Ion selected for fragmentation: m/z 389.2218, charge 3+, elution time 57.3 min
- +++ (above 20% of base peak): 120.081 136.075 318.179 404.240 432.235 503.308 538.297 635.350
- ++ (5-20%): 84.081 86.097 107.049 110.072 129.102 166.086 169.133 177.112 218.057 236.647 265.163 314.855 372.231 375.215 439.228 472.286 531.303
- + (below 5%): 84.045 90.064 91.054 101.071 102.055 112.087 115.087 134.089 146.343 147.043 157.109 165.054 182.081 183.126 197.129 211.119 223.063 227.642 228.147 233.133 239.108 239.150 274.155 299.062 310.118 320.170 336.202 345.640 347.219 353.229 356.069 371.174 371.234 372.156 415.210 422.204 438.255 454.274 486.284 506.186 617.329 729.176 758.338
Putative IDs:
#1 RAFGVPVRTY - 99%
PTMs: none | Calculated monoisotopic mass: 1164.6404 Da | Backbone bonds with an ion: 7 of 9 | Source protein: Cyclin-dependent kinase 2 (CDK2, P24941) | Residues: 150-159 | Protein's organism: Homo sapiens | Neutral mass: 1164.644 Da | Order not shown by the fragments: R1-A2, R8-T9
Peak identities: 432.235 [b(4)] | 635.350 [y(5)] | 503.308 [a(5)] | 538.297 [y(4)] | 318.179 [y(5)++] | 120.081 [imm(F)] | 136.075 [imm(Y)] | 404.240 [a(4)] | 531.303 [b(5)] | 439.228 [y(3)] | 169.133 [internal-VP-CO] | 375.215 [b(3)] | 415.210 [b(4)-NH3] | 112.087 [imm(R-NH3)] | 353.229 [internal-PVR] | 347.219 [a(3)] | 422.204 [y(3)-NH3] | 197.129 [internal-VP] | 454.274 [internal-PVRT] | 182.081 [y(1)] | 228.147 [b(2)] | 211.119 [b(2)-NH3]

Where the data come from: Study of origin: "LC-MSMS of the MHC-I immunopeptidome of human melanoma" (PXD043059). Derived from Homo sapiens. Sample details: extract: MHC class I immunoprecipitated peptides. Which protease was used? None; the peptides were measured undigested. The data come from orbitrap.